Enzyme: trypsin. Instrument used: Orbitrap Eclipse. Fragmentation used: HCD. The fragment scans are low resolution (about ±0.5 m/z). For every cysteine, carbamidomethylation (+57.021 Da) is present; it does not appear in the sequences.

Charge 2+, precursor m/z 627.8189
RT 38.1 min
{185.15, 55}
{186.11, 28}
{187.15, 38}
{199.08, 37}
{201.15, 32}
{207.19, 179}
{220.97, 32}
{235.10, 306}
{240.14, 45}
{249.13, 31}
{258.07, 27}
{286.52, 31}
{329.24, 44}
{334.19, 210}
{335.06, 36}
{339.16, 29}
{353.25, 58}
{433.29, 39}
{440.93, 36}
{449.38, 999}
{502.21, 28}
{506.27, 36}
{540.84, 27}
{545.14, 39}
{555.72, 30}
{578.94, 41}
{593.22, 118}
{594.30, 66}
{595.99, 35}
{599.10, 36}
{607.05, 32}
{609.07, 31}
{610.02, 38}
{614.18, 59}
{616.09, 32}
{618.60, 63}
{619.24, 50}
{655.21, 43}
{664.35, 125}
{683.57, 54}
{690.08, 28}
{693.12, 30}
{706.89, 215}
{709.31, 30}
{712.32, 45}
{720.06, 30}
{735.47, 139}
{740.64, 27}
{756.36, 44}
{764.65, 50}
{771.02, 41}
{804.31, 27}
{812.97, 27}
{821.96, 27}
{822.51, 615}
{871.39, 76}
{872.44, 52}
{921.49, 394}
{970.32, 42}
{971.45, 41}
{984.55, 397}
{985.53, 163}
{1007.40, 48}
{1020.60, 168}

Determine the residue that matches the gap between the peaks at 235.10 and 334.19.
The peaks are 99.09 apart, matching valine (V) with residue mass 99.07.

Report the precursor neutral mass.
The m/z less the proton mass (1.00728), all multiplied by 2, is 1253.623 Da.

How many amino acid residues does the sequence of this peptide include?
A total of 12 residues.

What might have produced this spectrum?
SFVVSAASTTER, 0.99

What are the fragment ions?
207.19  a2
235.10  b2
334.19  b3
433.29  b4
506.27  y4
593.22  y5
664.35  y6
735.47  y7
822.51  y8
921.49  y9
1020.60  y10

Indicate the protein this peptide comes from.
Pleckstrin homology domain-containing family F member 1 (Plekhf1, Q3TB82), residues 108 to 119.

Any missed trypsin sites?
None were missed.

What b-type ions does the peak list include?
b2, b3 and b4.

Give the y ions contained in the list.
y4, y5, y6, y7, y8, y9 and y10.